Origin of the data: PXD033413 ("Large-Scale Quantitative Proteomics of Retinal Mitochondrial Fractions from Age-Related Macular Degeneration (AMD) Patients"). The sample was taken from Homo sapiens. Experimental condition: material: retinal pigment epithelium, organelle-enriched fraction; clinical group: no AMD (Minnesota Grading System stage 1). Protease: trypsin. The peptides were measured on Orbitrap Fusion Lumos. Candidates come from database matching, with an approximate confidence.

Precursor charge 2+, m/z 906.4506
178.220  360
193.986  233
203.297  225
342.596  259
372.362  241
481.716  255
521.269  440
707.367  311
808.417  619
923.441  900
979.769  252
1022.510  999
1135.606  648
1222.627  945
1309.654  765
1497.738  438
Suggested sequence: VSQSTSSLVDTSVSATSR
Posterior probability: 0.99
Close rivals: n/a
Modifications: none
Molecular formula: C72H126N22O32
Calculated monoisotopic mass: 1810.8908 Da
Cleavages seen: 9 of 17
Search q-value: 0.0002
Protein match: Patatin-like phospholipase domain-containing protein 6 (PNPLA6, Q8IY17)
Organism: Homo sapiens
Measured neutral mass: 1810.887 Da
Ions assigned:
y5+: 521.269
y7+: 707.367
y8+: 808.417
y9+: 923.441
y10+: 1022.510
y11+: 1135.606
y12+: 1222.627
y13+: 1309.654
y15+: 1497.738